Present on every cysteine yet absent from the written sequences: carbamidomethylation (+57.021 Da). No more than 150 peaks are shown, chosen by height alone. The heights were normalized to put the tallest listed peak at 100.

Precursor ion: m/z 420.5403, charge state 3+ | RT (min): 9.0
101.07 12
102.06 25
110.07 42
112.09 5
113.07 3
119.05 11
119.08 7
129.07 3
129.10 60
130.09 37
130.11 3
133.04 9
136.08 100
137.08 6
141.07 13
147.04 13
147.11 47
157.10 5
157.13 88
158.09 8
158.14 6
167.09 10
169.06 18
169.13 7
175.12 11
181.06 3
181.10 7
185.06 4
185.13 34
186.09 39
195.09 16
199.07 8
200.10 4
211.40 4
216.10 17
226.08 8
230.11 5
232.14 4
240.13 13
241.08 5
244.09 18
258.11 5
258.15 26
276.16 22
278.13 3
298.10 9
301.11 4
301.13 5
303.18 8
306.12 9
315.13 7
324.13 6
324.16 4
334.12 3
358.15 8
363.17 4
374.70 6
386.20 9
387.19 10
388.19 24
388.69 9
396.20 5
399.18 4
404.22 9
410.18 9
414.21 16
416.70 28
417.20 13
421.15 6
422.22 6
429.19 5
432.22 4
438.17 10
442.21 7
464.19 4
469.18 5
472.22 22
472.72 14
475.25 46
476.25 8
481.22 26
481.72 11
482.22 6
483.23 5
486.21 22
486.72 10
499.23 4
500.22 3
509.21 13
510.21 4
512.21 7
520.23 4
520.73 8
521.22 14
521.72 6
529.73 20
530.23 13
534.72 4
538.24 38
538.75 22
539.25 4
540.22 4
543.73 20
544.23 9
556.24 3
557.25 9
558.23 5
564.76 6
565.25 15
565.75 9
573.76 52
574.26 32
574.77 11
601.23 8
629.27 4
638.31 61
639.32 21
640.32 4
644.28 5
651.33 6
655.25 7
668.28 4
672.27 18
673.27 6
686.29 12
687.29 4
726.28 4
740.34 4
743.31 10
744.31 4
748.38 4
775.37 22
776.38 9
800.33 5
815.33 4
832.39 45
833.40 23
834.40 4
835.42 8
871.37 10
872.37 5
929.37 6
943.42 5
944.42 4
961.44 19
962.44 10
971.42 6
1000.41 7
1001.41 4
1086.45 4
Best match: not identified
Precursor neutral mass: 1258.599 Da

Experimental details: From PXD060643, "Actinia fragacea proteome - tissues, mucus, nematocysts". Sample species: Actinia fragacea. Sample details: extract: SDT buffer protein extract, trypsin digest. enzyme=trypsin. Data were collected with HCD fragmentation on Q Exactive HF.